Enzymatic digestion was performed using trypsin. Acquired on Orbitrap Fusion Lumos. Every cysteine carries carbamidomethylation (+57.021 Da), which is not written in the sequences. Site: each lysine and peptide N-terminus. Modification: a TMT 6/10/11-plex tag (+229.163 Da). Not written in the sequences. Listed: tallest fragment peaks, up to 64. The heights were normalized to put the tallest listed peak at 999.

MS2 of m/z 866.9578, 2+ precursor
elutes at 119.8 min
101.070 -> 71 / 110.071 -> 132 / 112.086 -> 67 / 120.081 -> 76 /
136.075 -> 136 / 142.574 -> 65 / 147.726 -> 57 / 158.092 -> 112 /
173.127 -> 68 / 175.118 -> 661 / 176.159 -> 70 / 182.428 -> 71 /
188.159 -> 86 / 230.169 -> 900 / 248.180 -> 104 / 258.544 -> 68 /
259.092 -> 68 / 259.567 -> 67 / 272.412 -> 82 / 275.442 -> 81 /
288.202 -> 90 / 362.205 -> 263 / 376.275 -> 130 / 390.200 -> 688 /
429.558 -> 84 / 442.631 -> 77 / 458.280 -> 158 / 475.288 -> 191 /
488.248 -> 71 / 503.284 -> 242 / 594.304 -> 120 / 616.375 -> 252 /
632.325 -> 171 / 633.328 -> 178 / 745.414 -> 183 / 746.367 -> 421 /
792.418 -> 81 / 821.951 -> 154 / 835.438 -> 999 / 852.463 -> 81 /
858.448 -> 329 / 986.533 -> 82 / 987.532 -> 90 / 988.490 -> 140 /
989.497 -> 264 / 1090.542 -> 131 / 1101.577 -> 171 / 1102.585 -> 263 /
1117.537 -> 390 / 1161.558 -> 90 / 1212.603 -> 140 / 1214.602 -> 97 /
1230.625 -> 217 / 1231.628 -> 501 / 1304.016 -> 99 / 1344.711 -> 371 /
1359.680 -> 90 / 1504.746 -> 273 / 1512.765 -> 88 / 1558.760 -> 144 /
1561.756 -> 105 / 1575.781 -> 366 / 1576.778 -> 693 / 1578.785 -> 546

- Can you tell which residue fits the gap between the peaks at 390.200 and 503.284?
  The observed gap, 113.084, agrees with the residue mass of leucine or isoleucine (L/I), 113.084.

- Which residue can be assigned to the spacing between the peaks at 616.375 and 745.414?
  With a residue mass of 129.043, glutamate (E) matches the gap of 129.039.

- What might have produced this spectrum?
  CIENLEELQSLR (firm, 99%)

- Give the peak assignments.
  cleaved tag: 230.17
b1: 390.20
y1: 175.12
b4: 746.37
b7: 1117.54
precursor-NH3²⁺: 858.45
a1: 362.21
y5: 616.38
b2: 503.28
b8: 1230.63
a2: 475.29
y6: 745.41
y9: 1101.58
b3: 632.33
b6: 988.49
b8-H2O: 1212.60
y1-NH3: 158.09
y8: 987.53
y2: 288.20
Imm-Q: 101.07
Imm-R-NH3: 112.09